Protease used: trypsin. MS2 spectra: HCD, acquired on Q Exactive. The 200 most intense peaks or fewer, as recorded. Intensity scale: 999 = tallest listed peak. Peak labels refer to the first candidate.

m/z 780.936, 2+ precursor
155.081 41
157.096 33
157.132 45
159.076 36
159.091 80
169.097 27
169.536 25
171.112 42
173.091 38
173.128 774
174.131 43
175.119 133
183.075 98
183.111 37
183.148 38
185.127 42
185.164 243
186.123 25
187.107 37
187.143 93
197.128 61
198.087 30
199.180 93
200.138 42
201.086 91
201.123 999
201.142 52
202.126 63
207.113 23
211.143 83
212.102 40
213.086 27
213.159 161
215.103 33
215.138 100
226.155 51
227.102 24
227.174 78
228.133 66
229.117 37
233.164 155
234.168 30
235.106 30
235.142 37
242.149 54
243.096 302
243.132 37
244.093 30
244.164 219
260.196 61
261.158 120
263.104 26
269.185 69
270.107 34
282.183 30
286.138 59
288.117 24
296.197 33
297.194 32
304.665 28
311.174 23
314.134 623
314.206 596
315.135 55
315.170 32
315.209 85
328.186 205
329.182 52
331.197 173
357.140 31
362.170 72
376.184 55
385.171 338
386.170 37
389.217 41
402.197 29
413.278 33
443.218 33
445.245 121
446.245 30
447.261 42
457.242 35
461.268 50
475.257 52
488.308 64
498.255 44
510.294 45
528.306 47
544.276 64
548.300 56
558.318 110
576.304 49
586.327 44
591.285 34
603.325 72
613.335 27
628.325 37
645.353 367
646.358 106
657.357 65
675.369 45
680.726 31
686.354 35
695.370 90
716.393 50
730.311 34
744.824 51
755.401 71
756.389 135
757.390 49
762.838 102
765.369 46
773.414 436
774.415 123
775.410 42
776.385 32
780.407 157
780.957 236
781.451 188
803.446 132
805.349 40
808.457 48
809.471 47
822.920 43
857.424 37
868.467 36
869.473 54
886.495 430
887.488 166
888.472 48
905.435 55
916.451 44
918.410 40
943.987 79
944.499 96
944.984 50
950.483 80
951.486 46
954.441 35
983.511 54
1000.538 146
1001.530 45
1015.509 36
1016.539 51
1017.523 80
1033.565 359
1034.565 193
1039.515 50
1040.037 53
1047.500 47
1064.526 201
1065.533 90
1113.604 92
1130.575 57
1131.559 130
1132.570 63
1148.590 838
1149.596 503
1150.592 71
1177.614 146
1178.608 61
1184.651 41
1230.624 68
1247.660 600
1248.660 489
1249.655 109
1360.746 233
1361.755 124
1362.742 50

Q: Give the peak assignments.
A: y2+ +PK (244.164), y3+ +S (331.197), y5+ +LN (558.318), y6+ +S (645.353), y7+ +Q (773.414), y8+ +L (886.495), y9+ +F (1033.565), y10+ +D (1148.590), y11+ +V (1247.660), y12+ +I (1360.746), b2+ +SI (201.123), b3+ +I (314.206), b4+ +V (413.278), b5+ +D (528.306), b6+ +F (675.369), y2-H2O+ (226.155), y6-NH3+ (628.325), y7-H2O+ (755.401), y7-NH3+ (756.389), y8-NH3+ (869.473), y9-NH3+ (1016.539), y10-H2O+ (1130.575), y10-NH3+ (1131.559), y11-NH3+ (1230.624), b2-H2O+ (183.111), b3-H2O+ (296.197), b5-H2O+ (510.294), b6-H2O+ (657.357), a2+ (173.128), internal IV-CO (185.164), internal VD-CO (187.107), internal II-CO (199.180), internal LN-CO (200.138), internal IV (213.159), internal VD (215.103), internal II (227.174), internal LN (228.133), internal FL-CO (233.164), internal DF-CO (235.106), internal LQ (242.149), internal FL (261.158), internal DF (263.104), internal IVD (328.186), internal LQS (329.182), internal VDF (362.170), internal DFL (376.184), internal FLQ (389.217), internal SLNS (402.197), internal IVDF (475.257), a2+ iso1 (174.131), b2+ iso1 (202.126), internal FL-CO iso1 (234.168), b3+ iso1 (315.209), y6+ iso1 (646.358), y7-NH3+ iso1 (757.390), y7+ iso1 (774.415), y9+ iso1 (1034.565), y10-NH3+ iso1 (1132.570), y10+ iso1 (1149.596), y10+ iso2 (1150.592), y11+ iso1 (1248.660), y11+ iso2 (1249.655), y12+ iso1 (1361.755)

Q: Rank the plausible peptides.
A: SIIVDFLQSLNSPK [0.99]

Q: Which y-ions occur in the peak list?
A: y2, y3, y5, y6, y7, y8, y9, y10, y11 and y12.

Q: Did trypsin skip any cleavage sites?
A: Missed cleavages: none.